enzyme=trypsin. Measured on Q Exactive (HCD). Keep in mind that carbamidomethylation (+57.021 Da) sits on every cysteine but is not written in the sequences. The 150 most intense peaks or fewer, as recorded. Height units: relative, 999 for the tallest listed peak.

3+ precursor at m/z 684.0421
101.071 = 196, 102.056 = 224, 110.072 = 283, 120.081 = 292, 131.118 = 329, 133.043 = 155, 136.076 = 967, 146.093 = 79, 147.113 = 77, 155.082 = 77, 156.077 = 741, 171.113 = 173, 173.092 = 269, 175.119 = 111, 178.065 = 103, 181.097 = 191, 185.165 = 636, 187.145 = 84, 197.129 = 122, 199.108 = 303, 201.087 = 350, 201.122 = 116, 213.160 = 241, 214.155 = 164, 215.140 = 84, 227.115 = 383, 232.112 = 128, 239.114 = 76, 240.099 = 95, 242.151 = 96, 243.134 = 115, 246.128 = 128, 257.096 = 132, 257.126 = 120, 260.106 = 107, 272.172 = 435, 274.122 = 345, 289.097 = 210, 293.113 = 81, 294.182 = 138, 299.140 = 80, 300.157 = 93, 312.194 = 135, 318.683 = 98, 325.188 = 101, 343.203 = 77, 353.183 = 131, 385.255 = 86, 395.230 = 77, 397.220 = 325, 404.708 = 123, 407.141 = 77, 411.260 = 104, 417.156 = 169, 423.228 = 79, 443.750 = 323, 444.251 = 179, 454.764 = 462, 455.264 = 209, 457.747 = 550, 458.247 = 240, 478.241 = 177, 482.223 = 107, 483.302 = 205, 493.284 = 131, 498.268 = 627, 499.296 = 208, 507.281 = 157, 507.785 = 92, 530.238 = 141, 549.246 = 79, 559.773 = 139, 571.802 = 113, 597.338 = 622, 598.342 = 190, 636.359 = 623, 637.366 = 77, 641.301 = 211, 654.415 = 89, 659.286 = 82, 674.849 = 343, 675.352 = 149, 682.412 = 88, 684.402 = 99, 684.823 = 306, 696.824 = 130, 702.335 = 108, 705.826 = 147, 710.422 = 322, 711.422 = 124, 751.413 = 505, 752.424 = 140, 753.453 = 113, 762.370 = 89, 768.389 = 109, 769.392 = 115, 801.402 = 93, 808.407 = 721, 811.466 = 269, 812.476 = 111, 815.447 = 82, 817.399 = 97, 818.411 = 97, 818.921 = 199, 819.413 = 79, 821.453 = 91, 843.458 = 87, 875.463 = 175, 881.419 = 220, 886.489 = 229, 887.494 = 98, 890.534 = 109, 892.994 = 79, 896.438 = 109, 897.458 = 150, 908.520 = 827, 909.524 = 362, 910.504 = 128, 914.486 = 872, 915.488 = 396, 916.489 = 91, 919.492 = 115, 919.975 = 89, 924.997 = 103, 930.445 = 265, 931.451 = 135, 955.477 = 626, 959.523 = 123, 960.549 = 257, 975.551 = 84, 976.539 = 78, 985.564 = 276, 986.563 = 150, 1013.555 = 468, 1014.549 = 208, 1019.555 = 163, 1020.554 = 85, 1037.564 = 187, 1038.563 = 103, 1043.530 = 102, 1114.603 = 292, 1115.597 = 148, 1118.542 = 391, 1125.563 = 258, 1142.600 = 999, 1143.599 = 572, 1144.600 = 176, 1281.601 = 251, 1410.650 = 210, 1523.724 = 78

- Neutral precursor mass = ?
  With 1.00728 as the proton mass, (m/z − 1.00728) × 3 = 2049.104 Da.

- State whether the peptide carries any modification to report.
  Modifications to report: none.

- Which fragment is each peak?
  156.077 -> y(1) +H, 227.115 -> y(2) +A, 397.220 -> y(4) +GL, 498.268 -> y(5) +T, 597.338 -> y(6) +V, 710.422 -> y(7) +I, 811.466 -> y(8) +T, 908.520 -> y(9) +P, 454.764 -> y(9)^2+, 1037.564 -> y(10) +E, 919.492 -> y(17)^2+, 213.160 -> b(2) +VI, 483.302 -> b(4) +NR, 914.486 -> b(8), 457.747 -> b(8)^2+, 1013.555 -> b(9) +V, 507.281 -> b(9)^2+, 1142.600 -> b(10) +E, 571.802 -> b(10)^2+, 1019.555 -> y(10)-H2O, 897.458 -> b(8)-NH3, 1125.563 -> b(10)-NH3, 185.165 -> a(2), 886.489 -> a(8), 985.564 -> a(9), 1114.603 -> a(10), 155.082 -> internal PG, 171.113 -> internal GL, 181.097 -> internal PT-H2O, 187.145 -> internal TI-CO, 197.129 -> internal TI-H2O, 199.108 -> internal PT, 201.122 -> internal VT, 215.140 -> internal TI, 242.151 -> internal GLA, 294.182 -> internal PTI-H2O, 312.194 -> internal PTI, 411.260 -> internal PTIV, 102.056 -> imm. E, 110.072 -> imm. H, 136.076 -> imm. Y, 455.264 -> y(9)^2+ iso1, 458.247 -> b(8)^2+ iso1, 507.785 -> b(9)^2+ iso1, 598.342 -> y(6) iso1, 711.422 -> y(7) iso1, 812.476 -> y(8) iso1, 887.494 -> a(8) iso1, 909.524 -> y(9) iso1, 915.488 -> b(8) iso1, 916.489 -> b(8) iso2, 986.563 -> a(9) iso1, 1014.549 -> b(9) iso1, 1020.554 -> y(10)-H2O iso1, 1038.563 -> y(10) iso1, 1115.597 -> a(10) iso1, 1143.599 -> b(10) iso1, 1144.600 -> b(10) iso2

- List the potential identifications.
  VINRPGNYVEPTIVTGLAH (0.99)

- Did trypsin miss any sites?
  Zero missed sites.

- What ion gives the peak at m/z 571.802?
  The ion b(10)^2+ gives the peak at m/z 571.802; it corresponds to the first 10 residues (VINRPGNYVE), charge 2+.

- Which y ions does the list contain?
  y1, y2, y4, y5, y6, y7, y8, y9, y10 and y17.

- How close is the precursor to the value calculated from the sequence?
  Calculation gives m/z 684.0409, hence an error of +1.8 ppm.